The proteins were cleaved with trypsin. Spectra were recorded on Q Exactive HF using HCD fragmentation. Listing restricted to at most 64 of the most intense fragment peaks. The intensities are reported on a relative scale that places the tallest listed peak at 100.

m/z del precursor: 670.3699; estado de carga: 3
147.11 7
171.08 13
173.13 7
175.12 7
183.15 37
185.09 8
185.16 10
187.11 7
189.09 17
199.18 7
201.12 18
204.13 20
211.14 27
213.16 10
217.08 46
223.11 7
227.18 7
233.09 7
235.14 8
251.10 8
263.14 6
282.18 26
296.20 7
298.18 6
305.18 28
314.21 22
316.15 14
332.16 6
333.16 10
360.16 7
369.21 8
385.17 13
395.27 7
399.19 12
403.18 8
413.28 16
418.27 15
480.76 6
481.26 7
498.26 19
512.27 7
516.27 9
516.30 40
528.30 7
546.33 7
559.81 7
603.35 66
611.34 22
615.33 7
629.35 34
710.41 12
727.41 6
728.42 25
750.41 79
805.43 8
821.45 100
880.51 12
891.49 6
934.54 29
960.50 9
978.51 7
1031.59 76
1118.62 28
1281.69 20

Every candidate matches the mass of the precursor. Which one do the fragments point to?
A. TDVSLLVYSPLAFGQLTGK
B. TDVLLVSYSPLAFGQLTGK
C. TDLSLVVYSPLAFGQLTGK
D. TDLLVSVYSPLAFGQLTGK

TDVSLLVYSPLAFGQLTGK, option A. Matching b and y ions: 22 for A, 19 for B, 19 for C and 19 for D.

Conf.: 0.99
Fragment assignments:
147.11	y(1)
204.13	y(2)
305.18	y(3)
418.27	y(4)
546.33	y(5)
603.35	y(6)
750.41	y(7)
821.45	y(8)
934.54	y(9)
1031.59	y(10)
516.30	y(10)^2
1118.62	y(11)
559.81	y(11)^2
1281.69	y(12)
217.08	b(2)
316.15	b(3)
403.18	b(4)
516.27	b(5)
629.35	b(6)
728.42	b(7)
891.49	b(8)
978.51	b(9)
187.11	y(2)-17
201.12	y(4)-17^2
385.17	b(4)-18
498.26	b(5)-18
611.34	b(6)-18
710.41	b(7)-18
960.50	b(9)-18
189.09	a(2)
183.15	internal PL-28
185.09	internal SP
185.16	internal LV-28
199.18	internal LL-28
211.14	internal PL
213.16	internal LV
223.11	internal YS-28
227.18	internal LL
233.09	internal YS-18
235.14	internal VY-28
251.10	internal YS
263.14	internal VY
282.18	internal PLA
296.20	internal SLL-18
298.18	internal SPL
314.21	internal SLL
333.16	internal FGQ
369.21	internal SPLA
413.28	internal VSLL